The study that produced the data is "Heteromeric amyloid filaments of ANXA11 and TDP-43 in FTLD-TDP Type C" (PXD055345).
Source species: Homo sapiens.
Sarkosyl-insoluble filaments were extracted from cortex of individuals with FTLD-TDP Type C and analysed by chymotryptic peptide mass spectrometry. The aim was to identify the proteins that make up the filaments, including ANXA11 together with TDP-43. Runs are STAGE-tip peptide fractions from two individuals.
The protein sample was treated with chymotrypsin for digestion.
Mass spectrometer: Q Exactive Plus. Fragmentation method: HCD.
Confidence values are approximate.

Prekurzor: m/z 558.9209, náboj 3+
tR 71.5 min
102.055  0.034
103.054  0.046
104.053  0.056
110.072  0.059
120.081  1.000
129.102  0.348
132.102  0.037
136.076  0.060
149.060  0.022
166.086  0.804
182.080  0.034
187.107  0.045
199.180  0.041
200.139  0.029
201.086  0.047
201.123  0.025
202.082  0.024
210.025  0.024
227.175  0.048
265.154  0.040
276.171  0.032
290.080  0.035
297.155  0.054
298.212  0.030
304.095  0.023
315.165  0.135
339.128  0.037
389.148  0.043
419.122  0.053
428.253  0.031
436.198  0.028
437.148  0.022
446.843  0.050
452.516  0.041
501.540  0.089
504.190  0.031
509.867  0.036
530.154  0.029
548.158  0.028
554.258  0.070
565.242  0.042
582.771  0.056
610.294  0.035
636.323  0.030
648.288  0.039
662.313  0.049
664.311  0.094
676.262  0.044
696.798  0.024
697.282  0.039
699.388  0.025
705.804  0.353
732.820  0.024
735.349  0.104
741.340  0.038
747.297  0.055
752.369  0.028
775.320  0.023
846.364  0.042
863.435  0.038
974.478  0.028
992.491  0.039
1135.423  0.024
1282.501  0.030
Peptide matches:
- KFC[Carbamidomethyl]EVAKEN[Deamidated]GMDVF, probability 0.99
Mods: carbamidomethylation on C3 and deamidation on N9
Chemical formula: C73H111N17O24S2
Error: -1.2 ppm
Share of listed intensity explained: 63%
Bonds covered: 12 of 13
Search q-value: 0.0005
Order not fixed by the main ion series: K1-F2
Marked peaks: 102.055 [E immonium]; 104.053 [M immonium]; 120.081 [F immonium]; 166.086 [y1]; 200.139 [int. AK]; 265.154 [y2]; 276.171 [b2]; 290.080 [int. C[Carbamidomethyl]E]; 304.095 [int. N[Deamidated]GM]; 389.148 [int. C[Carbamidomethyl]EV]; 419.122 [int. N[Deamidated]GMD]; 428.253 [int. EVAK]; 436.198 [b3]; 437.148 [int. FC[Carbamidomethyl]E]; 554.258 [b9++]; 565.242 [b4]; 582.771 [b10++]; 648.288 [b11++]; 664.311 [b5]; 696.798 [b12-H2O++]; 697.282 [b12-NH3++]; 705.804 [b12++]; 735.349 [b6]; 863.435 [b7]; 974.478 [b8-H2O]; 992.491 [b8]